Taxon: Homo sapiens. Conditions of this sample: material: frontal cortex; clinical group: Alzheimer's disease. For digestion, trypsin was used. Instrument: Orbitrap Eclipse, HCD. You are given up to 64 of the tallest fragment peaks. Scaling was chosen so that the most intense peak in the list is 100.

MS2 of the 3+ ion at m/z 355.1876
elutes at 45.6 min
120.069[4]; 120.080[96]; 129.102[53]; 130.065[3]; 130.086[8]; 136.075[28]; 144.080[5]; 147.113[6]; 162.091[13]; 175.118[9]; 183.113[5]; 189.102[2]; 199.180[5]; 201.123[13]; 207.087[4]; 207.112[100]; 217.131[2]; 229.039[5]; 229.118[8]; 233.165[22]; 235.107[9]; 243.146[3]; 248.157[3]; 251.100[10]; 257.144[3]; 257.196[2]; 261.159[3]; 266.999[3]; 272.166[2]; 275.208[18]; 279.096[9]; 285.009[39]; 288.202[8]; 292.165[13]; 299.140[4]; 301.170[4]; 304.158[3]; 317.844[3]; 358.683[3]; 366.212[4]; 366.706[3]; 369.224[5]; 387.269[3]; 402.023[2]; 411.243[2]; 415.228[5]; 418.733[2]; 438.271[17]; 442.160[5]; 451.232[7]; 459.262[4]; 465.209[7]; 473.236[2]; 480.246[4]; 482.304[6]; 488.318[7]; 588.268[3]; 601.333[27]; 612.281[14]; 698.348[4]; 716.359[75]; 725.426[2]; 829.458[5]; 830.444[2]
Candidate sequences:
1) SFIDYYKK - confident, 99%
Modified residues: none
Formula: C52H74N10O14
Mass error: +2.2 ppm
Matched intensity: 72%
Cleavages seen: 6 of 7
Species: Homo sapiens
Neutral mass: 1062.541 Da
Order not fixed by the main ion series: S1-F2
Peaks accounted for:
- 207.112: a(2)
- 120.080: imm. F
- 716.359: y(5)
- 129.102: y(1)-H2O
- 136.075: imm. Y
- 601.333: y(4)
- 233.165: internal-FI-CO
- 275.208: y(2)
- 438.271: y(3)
- 201.123: internal-ID-CO
- 292.165: internal-YK
- 251.100: internal-DY-CO
- 279.096: internal-DY
- 235.107: b(2)
- 229.118: internal-ID
- 130.086: y(1)-NH3
- 147.113: y(1)
- 442.160: internal-DYY
- 415.228: y(6)++
- 301.170: y(4)++
- 698.348: y(5)-H2O
- 480.246: y(7)-NH3++
- 261.159: internal-FI
- 358.683: y(5)++
- 257.196: y(2)-H2O